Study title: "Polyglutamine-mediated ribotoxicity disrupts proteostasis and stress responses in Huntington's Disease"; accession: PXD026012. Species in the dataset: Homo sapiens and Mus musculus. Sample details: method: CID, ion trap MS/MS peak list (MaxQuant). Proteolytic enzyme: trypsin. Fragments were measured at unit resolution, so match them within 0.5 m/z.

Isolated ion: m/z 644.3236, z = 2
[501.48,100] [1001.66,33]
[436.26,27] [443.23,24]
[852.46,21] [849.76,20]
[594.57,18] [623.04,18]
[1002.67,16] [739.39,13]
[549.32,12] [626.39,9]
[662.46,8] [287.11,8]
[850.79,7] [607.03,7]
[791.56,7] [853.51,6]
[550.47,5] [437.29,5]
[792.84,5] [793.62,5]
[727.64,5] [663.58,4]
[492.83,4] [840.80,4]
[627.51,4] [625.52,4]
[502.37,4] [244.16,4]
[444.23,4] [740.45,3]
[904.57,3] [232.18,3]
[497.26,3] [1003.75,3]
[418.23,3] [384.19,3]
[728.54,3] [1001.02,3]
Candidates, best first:
#1 (carb)-GWPLELIC(cam)EK (highly likely, 85%)
#2 other (less likely, 15%)
Modified residues: carbamylation on the N-terminus and carbamidomethylation on C8 | Theoretical neutral mass: 1286.6329 Da | Precursor mass error: -0.2 ppm | Intensity explained: 71% | Bonds covered: 7 of 9
Fragment ions: 287.11 is b2, 384.19 is b3, 418.23 is y3-H2O, 436.26 is y3, 437.29 is y3 M+1, 497.26 is b4, 501.48 is y8++, 549.32 is y4, 550.47 is y4 M+1, 594.57 is y9++, 626.39 is b5, 627.51 is b5 M+1, 662.46 is y5, 663.58 is y5 M+1, 739.39 is b6, 740.45 is b6 M+1, 791.56 is y6, 852.46 is b7, 853.51 is b7 M+1, 904.57 is y7, 1001.66 is y8, 1002.67 is y8 M+1